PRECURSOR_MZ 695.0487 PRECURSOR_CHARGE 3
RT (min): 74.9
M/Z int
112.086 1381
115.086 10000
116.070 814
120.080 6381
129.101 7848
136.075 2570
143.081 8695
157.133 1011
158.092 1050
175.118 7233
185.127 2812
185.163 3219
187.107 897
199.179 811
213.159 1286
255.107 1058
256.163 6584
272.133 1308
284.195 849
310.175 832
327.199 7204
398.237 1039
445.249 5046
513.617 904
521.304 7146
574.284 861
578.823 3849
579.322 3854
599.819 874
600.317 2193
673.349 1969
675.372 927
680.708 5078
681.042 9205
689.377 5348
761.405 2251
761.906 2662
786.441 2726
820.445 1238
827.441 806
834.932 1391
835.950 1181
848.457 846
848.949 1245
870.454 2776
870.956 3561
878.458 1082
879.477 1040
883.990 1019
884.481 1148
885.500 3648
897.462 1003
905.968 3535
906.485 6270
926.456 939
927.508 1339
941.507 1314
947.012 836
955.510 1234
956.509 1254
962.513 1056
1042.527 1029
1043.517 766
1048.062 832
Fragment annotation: 112.086 -> imm. R-NH3, 115.086 -> a1, 120.080 -> imm. F, 143.081 -> b1, 157.133 -> int IA-CO, 158.092 -> y1-NH3, 175.118 -> y1, 185.127 -> int IA, 185.163 -> int VL-CO, 213.159 -> int VL, 256.163 -> b2, 272.133 -> y2-NH3, 327.199 -> b3, 398.237 -> b4, 445.249 -> y4, 521.304 -> y9++, 574.284 -> y5, 578.823 -> y10++, 579.322 -> y10++ iso1, 599.819 -> b10++, 673.349 -> y6, 689.377 -> parent-NH3+++, 761.405 -> y13-NH3++, 761.906 -> y13-NH3++ iso1, 786.441 -> y7, 834.932 -> y14-NH3++, 848.457 -> b15++, 870.454 -> y15-NH3++, 870.956 -> y15-NH3++ iso1, 885.500 -> y8, 905.968 -> y16-NH3++, 927.508 -> b8, 962.513 -> y17-NH3++, 1042.527 -> b9
Peptide candidates:
1. (carb)-VIAAFPREDRVLVEGVNR, 90%
Modifications: carbamylation on the N-terminus
Elemental formula: C91H151N29O27
Matched intensity: 67%
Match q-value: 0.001
Protein: Large ribosomal subunit protein uL24 (rplX, Q9L0C9)
Species: Streptomyces coelicolor
Precursor neutral mass: 2082.124 Da

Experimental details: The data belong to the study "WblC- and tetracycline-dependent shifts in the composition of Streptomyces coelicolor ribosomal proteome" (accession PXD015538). The sample was prepared from Streptomyces coelicolor A3(2). Experimental condition: strain: A3(2); material: 70S ribosome fraction; genotype: wild type; treatment: untreated. Digestion protease: trypsin. Instrument used: Q Exactive. Fragmentation used: HCD.